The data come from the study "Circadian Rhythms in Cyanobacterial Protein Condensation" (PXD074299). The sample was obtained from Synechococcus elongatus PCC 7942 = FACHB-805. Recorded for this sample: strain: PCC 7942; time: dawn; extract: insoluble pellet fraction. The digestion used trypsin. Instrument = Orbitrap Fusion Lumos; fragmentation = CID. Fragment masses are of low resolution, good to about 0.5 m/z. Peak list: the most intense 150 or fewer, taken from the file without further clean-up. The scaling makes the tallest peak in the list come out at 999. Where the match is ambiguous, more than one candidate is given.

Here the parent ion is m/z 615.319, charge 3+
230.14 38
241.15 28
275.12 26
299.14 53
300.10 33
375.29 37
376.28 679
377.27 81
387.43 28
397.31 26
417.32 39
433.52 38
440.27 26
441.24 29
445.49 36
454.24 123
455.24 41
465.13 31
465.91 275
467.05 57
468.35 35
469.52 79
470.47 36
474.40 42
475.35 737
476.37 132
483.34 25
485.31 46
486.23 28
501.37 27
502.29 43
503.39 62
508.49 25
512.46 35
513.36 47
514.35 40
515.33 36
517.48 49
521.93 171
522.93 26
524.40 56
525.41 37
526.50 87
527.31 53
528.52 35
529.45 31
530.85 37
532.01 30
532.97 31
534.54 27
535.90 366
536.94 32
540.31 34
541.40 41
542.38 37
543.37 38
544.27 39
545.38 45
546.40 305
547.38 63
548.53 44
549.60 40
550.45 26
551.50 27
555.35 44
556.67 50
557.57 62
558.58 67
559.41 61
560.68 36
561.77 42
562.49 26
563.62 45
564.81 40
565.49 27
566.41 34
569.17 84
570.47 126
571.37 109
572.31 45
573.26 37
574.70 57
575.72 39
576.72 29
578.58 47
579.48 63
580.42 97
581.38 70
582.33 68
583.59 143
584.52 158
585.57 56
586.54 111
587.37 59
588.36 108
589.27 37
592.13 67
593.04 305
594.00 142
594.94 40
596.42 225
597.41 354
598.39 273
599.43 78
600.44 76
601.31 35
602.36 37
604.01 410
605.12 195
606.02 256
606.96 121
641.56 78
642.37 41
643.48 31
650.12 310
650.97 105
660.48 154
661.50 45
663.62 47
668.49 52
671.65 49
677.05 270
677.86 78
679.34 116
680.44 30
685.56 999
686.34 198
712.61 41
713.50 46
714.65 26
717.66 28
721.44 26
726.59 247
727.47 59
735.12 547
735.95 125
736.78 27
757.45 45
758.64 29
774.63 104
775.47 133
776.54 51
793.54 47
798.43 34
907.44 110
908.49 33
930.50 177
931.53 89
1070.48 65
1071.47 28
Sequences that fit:
1) HHAAYVNNYNNAVK[TMT6plex]	0.99
Molecular formula: C79[13C]4H123N24[15N]O23; Bond coverage: 10 of 13; From protein: Superoxide dismutase [Fe] (sodB, P18655); Residues: 31-44; Taxon: Synechococcus elongatus; Observed mass: 1842.935 Da
Fragment assignments: 376.28 is y1 | 475.35 is y2 | 546.40 is y3 | 660.48 is y4 | 774.63 is y5 | 526.50 is y7(2+) | 583.59 is y8(2+) | 275.12 is b2 | 580.42 is b5 | 679.34 is b6 | 907.44 is b8 | 454.24 is b8(2+) | 1070.48 is b9 | 535.90 is b9(2+) | 593.04 is b10(2+) | 650.12 is b11(2+) | 685.56 is b12(2+) | 735.12 is b13(2+) | 377.27 is y1+i | 476.37 is y2+i | 547.38 is y3+i | 661.50 is y4+i | 680.44 is b6+i | 908.49 is b8+i | 1071.47 is b9+i